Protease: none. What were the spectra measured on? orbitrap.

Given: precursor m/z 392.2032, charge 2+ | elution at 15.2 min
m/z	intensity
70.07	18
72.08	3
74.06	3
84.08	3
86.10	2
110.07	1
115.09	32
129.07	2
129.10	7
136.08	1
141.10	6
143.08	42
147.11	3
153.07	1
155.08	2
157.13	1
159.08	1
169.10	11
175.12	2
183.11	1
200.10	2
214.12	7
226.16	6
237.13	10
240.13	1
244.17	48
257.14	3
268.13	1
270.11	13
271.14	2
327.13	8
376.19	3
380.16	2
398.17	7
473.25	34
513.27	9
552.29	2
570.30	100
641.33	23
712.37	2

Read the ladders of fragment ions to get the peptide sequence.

The 2+ precursor ion, m/z 392.2032, has neutral mass 782.392 Da.

y series, C-terminal residue first, counted from water plus a proton (19.018):
y1 147.11: +128.09 = K
y2 244.17: +97.06 = P
y(n) 513.27: +269.10 = a gap that this step does not resolve
y(n) 641.33: +128.06 = a gap that could be Q, or A + G
y(n) 712.37: +71.04 = A
From: last y ion; to: whole peptide (MH+); difference: 71.03 = A

b ladder, starting at 1.007 for a proton, read from the N-terminus:
b2 143.08: +142.07 = a mass that would fit A + A
b3 214.12: +71.04 = A
b4 271.14: +57.02 = G

From these steps alone: AAAG<gap 269.10>PK.

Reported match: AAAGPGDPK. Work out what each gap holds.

269.10 = PGD (calculated 269.101)
The whole peptide comes to 782.392 Da, against 782.392 measured.

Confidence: confident
Labelled peaks:
imm(P) 70.07
imm(K-NH3) 84.08
a2 115.09
internal AG 129.07
y1-H2O 129.10
b2 143.08
y1 147.11
internal GP 155.08
internal AAG 200.10
b3 214.12
y2-H2O 226.16
y2 244.17
y5++ 257.14
internal PGD 270.11
b4 271.14
internal GPGD 327.13
y5 513.27
y7 641.33
y8 712.37